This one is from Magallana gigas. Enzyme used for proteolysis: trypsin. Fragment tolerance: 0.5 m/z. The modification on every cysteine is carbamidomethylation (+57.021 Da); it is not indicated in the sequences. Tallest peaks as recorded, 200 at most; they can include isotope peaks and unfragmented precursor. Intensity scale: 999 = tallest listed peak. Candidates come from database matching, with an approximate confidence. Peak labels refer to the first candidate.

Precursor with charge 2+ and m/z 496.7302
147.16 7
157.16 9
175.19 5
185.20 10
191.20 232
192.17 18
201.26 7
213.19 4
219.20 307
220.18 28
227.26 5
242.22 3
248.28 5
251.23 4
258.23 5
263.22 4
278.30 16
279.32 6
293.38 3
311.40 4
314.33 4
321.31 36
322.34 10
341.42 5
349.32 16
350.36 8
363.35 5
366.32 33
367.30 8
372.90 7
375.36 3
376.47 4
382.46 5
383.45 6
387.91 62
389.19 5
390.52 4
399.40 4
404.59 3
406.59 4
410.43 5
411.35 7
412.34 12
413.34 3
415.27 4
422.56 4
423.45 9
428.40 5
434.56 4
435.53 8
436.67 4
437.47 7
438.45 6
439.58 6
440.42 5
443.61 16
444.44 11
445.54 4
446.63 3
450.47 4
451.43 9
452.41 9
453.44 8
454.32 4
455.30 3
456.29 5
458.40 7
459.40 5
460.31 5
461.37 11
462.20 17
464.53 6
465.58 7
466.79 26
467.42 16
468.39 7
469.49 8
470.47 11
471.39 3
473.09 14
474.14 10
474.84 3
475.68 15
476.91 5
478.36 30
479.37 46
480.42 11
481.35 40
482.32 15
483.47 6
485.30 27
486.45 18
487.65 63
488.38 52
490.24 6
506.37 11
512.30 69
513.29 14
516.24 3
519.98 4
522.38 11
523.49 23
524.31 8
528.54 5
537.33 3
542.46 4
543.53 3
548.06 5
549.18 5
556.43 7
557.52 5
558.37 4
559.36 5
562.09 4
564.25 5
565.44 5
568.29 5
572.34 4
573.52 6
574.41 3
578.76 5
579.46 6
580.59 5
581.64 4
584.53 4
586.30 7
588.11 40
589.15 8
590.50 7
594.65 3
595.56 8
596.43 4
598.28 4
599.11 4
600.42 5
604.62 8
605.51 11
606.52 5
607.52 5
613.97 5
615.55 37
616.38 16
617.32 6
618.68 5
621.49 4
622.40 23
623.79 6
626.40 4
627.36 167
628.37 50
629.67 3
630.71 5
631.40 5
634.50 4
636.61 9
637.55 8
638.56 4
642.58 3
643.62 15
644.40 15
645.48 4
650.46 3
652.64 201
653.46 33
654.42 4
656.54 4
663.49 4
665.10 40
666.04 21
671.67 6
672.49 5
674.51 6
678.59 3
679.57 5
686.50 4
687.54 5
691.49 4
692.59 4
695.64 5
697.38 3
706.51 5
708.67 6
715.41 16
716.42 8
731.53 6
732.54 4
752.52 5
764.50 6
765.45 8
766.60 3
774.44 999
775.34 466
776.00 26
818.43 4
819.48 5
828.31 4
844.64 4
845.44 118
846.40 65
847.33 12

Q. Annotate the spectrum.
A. {"512.30": "y4", "627.36": "y5", "774.44": "y6", "387.91": "y6++", "845.44": "y7", "219.20": "b2", "366.32": "b3", "481.35": "b4", "846.40": "b7", "191.20": "a2", "367.30": "b3 13C", "482.32": "b4 13C", "513.29": "y4 13C", "628.37": "y5 13C", "775.34": "y6 13C", "847.33": "b7 13C"}

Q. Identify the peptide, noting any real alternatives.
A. FAFDYAMK (99%)

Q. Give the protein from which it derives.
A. Isocitrate dehydrogenase [NAD] subunit, mitochondrial (CGI_10026892, K1QVI0), residues 417 to 424 (shared; other genes: 2).

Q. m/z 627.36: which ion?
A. Assignment for m/z 627.36: y5, i.e. the last 5 residues (DYAMK), charge 1+.

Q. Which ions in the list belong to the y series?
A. y4, y5, y6 and y7.